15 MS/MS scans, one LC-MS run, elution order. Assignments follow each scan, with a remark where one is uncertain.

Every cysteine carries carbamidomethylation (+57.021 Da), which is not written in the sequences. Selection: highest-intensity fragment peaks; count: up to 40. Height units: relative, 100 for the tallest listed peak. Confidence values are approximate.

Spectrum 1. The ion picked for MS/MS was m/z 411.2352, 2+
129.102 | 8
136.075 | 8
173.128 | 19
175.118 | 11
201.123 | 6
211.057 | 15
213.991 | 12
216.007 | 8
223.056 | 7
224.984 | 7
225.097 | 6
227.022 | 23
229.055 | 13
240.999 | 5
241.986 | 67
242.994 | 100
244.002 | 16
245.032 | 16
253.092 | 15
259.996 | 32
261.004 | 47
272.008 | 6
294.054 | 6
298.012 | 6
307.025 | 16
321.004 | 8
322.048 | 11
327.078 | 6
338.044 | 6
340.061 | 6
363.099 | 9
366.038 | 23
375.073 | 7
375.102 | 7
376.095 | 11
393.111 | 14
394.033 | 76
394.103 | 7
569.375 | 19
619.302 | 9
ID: unknown
Precursor neutral mass: 820.456 Da

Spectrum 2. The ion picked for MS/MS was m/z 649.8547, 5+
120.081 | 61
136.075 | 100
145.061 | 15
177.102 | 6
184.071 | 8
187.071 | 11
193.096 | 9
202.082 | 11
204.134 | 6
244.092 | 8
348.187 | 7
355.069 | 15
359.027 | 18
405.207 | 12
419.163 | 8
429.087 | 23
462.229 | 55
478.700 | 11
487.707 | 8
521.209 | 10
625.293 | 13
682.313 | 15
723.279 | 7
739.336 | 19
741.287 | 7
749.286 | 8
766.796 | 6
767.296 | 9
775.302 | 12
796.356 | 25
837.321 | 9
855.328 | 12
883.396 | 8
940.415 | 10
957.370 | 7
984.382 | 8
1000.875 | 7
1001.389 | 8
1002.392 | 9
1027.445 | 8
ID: GGSGGSHGGGSGFGGESGGSYGGGEEASGSGGGYGGGSGK with a sodium ion in place of a proton (+21.982 Da); the site is not settled
Confidence: 0.40
Precursor neutral mass: 3244.237 Da
Peak labels:
- Y immonium, 136.075
- F immonium, 120.081
- y6, 462.229
- y10, 796.356
- y9, 739.336
- y8, 682.313
- int. GS, 145.061
- y7, 625.293
- y5, 405.207
- y19²⁺, 775.302
- b12, 855.328
- b3, 202.082
- int. GE, 187.071
- y12, 940.415
- b14-H2O²⁺, 521.209
- b12-H2O, 837.321
- b20²⁺, 767.296
- b13, 1002.392
- b12-H2O²⁺, 419.163
- int. GGE, 244.092
- y11, 883.396
- b13-H2O, 984.382
- y13, 1027.445
- b3-H2O, 184.071
- y4, 348.187
- y24²⁺, 1000.875
- y23²⁺, 957.370
- y19-NH3²⁺, 766.796
- y2, 204.134

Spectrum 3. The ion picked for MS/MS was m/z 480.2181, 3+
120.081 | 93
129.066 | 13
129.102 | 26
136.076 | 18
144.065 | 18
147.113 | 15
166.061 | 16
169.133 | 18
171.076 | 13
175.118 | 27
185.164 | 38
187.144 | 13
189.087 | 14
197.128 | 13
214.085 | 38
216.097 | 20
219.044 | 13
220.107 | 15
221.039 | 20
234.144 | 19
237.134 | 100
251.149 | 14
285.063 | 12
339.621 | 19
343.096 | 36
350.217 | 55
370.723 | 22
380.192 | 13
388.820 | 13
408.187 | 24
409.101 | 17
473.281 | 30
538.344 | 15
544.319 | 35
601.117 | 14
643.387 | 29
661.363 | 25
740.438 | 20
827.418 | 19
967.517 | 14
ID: FM(+15.99)STECEHLIR
Confidence: 0.40
Precursor neutral mass: 1437.632 Da
Peak labels:
- F immonium, 120.081
- y1, 175.118
- y6, 827.418
- y4, 538.344

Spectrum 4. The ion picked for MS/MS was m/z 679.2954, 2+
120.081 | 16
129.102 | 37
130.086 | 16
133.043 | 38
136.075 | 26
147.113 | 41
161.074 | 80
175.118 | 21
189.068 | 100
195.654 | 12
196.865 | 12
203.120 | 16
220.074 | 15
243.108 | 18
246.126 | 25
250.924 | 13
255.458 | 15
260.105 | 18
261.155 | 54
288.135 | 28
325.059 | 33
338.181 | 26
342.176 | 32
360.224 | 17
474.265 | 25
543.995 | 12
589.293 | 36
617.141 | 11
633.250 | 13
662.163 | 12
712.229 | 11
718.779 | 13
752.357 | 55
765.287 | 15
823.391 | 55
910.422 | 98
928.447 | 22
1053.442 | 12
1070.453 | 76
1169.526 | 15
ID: GMVCSAYDNVNK
Confidence: 0.99
Mods: only the fixed ones
Chemical formula: C55H88N16O20S2
Protein match: Mitogen-activated protein kinase 1 (MAPK1, P28482)
Precursor neutral mass: 1356.576 Da
Termini: one end was not made by the enzyme
Residues whose order the peaks leave open: G1-M2
Peak labels:
- b2, 189.068
- y8, 910.422
- a2, 161.074
- y9, 1070.453
- y7, 823.391
- y6, 752.357
- y2, 261.155
- y1, 147.113
- C(cam) immonium, 133.043
- y1-H2O, 129.102
- y5, 589.293
- b3, 288.135
- Y immonium, 136.075
- y4, 474.265
- int. VC, 260.105
- y3, 360.224
- y1-NH3, 130.086
- y10, 1169.526

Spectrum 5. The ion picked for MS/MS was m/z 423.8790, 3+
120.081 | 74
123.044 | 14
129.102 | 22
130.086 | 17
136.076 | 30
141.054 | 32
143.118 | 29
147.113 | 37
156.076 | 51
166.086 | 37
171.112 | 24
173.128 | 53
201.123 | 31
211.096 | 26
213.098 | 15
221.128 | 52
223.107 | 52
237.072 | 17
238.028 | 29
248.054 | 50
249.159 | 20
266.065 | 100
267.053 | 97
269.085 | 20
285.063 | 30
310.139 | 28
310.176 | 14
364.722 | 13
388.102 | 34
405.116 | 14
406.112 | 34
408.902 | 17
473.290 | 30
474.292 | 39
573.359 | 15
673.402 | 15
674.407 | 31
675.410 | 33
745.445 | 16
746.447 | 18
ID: not identified
Precursor neutral mass: 1268.615 Da

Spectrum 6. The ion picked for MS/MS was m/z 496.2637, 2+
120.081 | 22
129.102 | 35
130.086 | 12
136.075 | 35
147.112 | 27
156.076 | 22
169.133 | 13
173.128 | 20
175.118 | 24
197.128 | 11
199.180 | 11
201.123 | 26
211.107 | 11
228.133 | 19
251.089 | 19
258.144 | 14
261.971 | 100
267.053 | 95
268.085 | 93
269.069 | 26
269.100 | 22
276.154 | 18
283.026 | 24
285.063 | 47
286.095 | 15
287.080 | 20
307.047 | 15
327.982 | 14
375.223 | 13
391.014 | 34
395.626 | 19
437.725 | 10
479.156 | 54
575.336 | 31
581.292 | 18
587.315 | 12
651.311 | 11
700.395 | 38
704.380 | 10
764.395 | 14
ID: VQLTM(+15.99)LDR
Confidence: 0.60
Also possible: KAGCSIVEK (prob. 0.05)
Different peptides fit this precursor.
Precursor neutral mass: 990.513 Da
Peak labels (first sequence):
- y6-CH4SO, 700.395
- y1, 175.118
- b2, 228.133
- y6, 764.395
- y5-CH4SO, 587.315
- y5, 651.311
- b2-NH3, 211.107
- y7-H2O²⁺, 437.725

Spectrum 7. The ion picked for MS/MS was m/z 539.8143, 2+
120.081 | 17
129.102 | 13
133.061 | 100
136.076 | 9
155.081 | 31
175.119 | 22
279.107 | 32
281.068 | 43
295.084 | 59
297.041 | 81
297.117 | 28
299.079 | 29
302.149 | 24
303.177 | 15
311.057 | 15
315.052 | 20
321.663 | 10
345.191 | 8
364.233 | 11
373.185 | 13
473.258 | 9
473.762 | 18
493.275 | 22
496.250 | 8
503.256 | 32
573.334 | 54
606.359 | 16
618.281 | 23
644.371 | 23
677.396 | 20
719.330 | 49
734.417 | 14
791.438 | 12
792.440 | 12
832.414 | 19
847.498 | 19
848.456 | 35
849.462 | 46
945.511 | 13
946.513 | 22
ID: ILHEIALGVN
Confidence: 0.98
Mods: none
Chemical formula: C49H83N13O14
Protein match: Receptor-interacting serine/threonine-protein kinase 2 (RIPK2, O43353)
Precursor neutral mass: 1077.614 Da
Termini: one end was not made by the enzyme
Residues whose order the peaks leave open: I1-H3, L7-G8
Peak labels:
- y1, 133.061
- b4, 493.275
- b6, 677.396
- b8, 847.498
- b5, 606.359
- b3, 364.233

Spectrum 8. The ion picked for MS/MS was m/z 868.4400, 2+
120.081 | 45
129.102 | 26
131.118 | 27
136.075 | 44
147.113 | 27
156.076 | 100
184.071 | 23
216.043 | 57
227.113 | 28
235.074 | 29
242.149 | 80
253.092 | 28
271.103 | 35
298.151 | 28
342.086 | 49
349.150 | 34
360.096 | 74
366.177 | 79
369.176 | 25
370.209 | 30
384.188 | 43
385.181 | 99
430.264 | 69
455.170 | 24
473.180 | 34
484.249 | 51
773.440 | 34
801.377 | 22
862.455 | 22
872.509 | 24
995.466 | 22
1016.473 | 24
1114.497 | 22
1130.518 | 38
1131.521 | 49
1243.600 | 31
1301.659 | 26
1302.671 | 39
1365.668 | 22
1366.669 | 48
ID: FSNATDVEVLTEPVSK
Confidence: 0.85
Mods: none
Chemical formula: C76H122N18O28
Protein match: Thymidine kinase 2, mitochondrial (TK2, O00142)
Precursor neutral mass: 1734.865 Da
Termini: one end was not made by the enzyme
Residues whose order the peaks leave open: F1-N3, A4-E8, L10-E12, P13-S15
Peak labels:
- y4, 430.264
- F immonium, 120.081
- b3, 349.150
- y7, 773.440
- y1, 147.113
- y1-H2O, 129.102
- y8, 872.509

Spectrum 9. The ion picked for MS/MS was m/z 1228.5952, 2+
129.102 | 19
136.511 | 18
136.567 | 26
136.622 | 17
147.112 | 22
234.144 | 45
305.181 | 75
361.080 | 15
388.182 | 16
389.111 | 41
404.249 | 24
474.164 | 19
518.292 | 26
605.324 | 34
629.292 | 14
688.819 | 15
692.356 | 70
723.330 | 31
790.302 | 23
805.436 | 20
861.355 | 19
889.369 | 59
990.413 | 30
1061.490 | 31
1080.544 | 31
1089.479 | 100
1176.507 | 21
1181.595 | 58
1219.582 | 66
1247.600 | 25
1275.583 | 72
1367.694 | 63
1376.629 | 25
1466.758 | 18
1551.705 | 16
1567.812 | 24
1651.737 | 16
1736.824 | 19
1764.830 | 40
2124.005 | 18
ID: M(+15.99)SGD(-18.01)LSSNVTVSVTSSTISSNVASK
Confidence: 0.45
Also possible: M(+15.99)S(-18.01)GDLSSNVTVSVTSSTISSNVASK (prob. 0.40)
These differ only in where the modification sits.
Protein match: Keratin, type II cytoskeletal 2 epidermal (KRT2, P35908)
Precursor neutral mass: 2455.176 Da
Peak labels (first sequence):
- b11, 1089.479
- y3, 305.181
- b13, 1275.583
- y7, 692.356
- prec-H2O²⁺, 1219.582
- y14, 1367.694
- b9, 889.369
- y12, 1181.595
- y2, 234.144
- b4, 389.111
- b18, 1764.830
- y6, 605.324
- y11, 1080.544
- a11, 1061.490
- b10, 990.413
- y5, 518.292
- b14, 1376.629
- y4, 404.249
- y16, 1567.812
- b8, 790.302
- y1, 147.112
- b12, 1176.507
- y8, 805.436
- a18, 1736.824
- y1-H2O, 129.102
- y15, 1466.758
- int. SSNV, 388.182
- b17, 1651.737

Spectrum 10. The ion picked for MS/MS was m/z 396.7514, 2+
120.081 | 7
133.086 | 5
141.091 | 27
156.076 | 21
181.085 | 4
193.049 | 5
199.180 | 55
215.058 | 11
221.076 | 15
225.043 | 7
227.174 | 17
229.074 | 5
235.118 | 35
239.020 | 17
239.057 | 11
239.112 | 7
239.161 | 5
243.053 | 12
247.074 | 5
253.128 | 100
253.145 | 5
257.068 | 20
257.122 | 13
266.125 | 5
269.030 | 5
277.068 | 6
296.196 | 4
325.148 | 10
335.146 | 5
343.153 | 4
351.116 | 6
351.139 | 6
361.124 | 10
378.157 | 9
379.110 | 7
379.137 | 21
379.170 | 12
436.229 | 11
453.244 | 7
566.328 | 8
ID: LLLSIPH
Confidence: 0.90
Mods: none
Chemical formula: C38H65N9O9
Precursor neutral mass: 791.488 Da
Termini: one end was not made by the enzyme
Residues whose order the peaks leave open: S4-I5
Peak labels:
- y2, 253.128
- a2, 199.180
- y2-H2O, 235.118
- y1, 156.076
- b2, 227.174
- y5, 566.328
- y4, 453.244

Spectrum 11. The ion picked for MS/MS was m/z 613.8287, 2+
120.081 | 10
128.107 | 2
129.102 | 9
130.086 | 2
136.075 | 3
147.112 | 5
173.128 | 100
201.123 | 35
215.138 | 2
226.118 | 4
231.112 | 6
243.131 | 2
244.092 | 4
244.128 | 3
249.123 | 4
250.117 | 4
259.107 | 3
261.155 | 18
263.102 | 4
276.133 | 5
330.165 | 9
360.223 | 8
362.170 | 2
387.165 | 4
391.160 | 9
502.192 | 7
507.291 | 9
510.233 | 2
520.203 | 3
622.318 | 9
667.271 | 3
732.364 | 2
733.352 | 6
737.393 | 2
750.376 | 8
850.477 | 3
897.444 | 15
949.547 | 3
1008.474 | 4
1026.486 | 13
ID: NYVLNYLATR
Confidence: 0.65
Also possible: KGFYKQDVNK (prob. 0.10)
Different peptides fit this precursor.
Precursor neutral mass: 1225.643 Da
Peak labels (first sequence):
- a2, 250.117
- y7, 850.477
- y8, 949.547
- Y immonium, 136.075
- y6, 737.393

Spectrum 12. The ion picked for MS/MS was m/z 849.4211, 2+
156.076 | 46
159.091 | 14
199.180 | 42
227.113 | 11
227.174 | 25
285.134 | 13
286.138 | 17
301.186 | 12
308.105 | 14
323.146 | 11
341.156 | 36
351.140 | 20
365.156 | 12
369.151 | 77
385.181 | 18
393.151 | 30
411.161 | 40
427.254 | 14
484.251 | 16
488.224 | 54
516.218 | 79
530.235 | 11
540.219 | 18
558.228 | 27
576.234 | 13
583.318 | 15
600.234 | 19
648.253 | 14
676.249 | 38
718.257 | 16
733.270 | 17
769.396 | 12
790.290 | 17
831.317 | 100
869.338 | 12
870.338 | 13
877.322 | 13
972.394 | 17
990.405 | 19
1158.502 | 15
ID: LIEAINNGDFEAYTK
Confidence: 0.50
Precursor neutral mass: 1696.828 Da
Peak labels:
- a2, 199.180
- b2, 227.174
- y10, 1158.502
- b4, 427.254

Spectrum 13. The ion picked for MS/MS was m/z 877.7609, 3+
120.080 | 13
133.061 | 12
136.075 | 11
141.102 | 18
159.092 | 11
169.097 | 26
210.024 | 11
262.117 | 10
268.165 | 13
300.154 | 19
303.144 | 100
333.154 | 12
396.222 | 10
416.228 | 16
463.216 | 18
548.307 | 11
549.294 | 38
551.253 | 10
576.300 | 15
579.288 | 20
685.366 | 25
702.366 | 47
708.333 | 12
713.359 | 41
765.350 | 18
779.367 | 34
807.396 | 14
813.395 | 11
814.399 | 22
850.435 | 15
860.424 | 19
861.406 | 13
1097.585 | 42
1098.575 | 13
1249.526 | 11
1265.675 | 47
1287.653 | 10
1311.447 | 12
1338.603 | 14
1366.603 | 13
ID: GDTPASATAGDTLSVPAPAVQPEESLK, carrying a sodium ion in place of a proton (+21.982 Da) at an undetermined site
Confidence: 0.40
Precursor neutral mass: 2630.261 Da
Peak labels:
- y6, 702.366
- y12, 1265.675
- y10, 1097.585
- y10²⁺, 549.294
- y11-NH3²⁺, 576.300
- b15, 1366.603
- int. VPA, 268.165
- b14-H2O, 1249.526
- y7-NH3, 813.395
- int. PAVQ, 396.222

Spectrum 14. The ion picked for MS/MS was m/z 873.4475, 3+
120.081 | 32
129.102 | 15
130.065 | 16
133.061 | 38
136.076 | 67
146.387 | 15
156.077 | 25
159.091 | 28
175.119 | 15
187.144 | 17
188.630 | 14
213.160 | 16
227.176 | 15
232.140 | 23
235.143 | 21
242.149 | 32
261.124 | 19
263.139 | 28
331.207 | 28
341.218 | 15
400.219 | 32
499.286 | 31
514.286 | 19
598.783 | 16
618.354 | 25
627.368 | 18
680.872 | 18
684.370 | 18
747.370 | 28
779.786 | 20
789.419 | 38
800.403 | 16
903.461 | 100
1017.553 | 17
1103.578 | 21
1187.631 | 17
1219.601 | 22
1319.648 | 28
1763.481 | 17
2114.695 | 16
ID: SAIQVLESSSPSLTDSLNGNSSIVGR
Confidence: 0.90
Mods: none
Chemical formula: C108H184N32O43
Protein match: tRNA (32-2'-O)-methyltransferase regulator THADA (THADA, Q6YHU6)
Precursor neutral mass: 2617.321 Da
Termini: one end was not made by the enzyme
Residues whose order the peaks leave open: S1-Q4, L6-L13, T14-D15, S16-L17, G19-N20, S21-I23
Peak labels:
- y9, 903.461
- y8, 789.419
- b4, 400.219
- b5, 499.286
- y13, 1319.648
- y3, 331.207
- y6, 618.354
- y2, 232.140
- y11, 1103.578
- y16-NH3²⁺, 800.403
- y1, 175.119
- int. IQV, 341.218

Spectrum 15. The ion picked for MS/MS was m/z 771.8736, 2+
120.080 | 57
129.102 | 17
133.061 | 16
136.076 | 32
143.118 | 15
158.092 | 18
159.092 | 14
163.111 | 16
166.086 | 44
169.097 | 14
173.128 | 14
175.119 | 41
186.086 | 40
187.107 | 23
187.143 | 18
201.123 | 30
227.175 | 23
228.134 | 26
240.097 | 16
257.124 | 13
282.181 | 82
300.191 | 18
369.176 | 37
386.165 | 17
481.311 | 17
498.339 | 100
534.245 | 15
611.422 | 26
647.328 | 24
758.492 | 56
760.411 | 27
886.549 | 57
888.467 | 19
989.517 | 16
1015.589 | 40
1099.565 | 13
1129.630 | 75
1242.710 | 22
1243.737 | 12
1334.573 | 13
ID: NAAEYLLSSGINGSF
Confidence: 0.60
Precursor neutral mass: 1541.733 Da
Peak labels:
- F immonium, 120.080
- y1, 166.086
- b2, 186.086
- Y immonium, 136.076
- a2, 158.092
- b4, 386.165
- b3-NH3, 240.097
- b3, 257.124

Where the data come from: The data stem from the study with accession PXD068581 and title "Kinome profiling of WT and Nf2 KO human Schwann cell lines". organism=Homo sapiens. Cell lysates (1 mg protein) enriched on multiplexed kinase inhibitor beads (MIB), eluted, reduced, alkylated, trypsin digested, desalted; nanoLC C18 120-min gradient, Orbitrap data-dependent HCD MS/MS. Conditions of this sample: strain: hTERT ipn02.3 2lambda Schwann cell line; material: cultured Schwann cells; genotype: NF2 knockout; clone: NF2 knockout clone 3; medium: DMEM with 10% fetal bovine serum; extract: multiplexed kinase inhibitor bead (MIB) enrichment. The digestion used trypsin. Fragmentation was carried out by HCD, with Q Exactive HF as the instrument.